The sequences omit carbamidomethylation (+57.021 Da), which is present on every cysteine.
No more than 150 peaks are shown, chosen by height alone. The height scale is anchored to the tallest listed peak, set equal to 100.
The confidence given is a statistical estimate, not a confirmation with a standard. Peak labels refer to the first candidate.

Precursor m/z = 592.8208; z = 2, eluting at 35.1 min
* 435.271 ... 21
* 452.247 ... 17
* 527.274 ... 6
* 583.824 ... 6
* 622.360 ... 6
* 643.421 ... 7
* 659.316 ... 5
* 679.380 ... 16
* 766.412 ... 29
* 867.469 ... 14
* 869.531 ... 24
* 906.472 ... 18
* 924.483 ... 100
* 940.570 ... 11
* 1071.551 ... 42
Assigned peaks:
m/z 622.360: y6
m/z 679.380: y7
m/z 766.412: y8
m/z 867.469: y9
m/z 924.483: y10
m/z 1071.551: y11
m/z 906.472: y10-H2O
m/z 527.274: y11-H2O^2
Candidate: IFGTSGGIGFTK (0.99)
Elemental formula: C55H85N13O16
Calculated monoisotopic mass: 1183.6237 Da
Intensity explained: 72%

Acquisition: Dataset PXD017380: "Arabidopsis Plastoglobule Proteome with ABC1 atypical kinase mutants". Taxonomy: Arabidopsis thaliana. Recorded for this sample: strain: Col-0; time: 2.5 weeks growth; medium: soil, 16 hour photoperiod. Protease for the digest: trypsin. What were the spectra measured on? Q Exactive.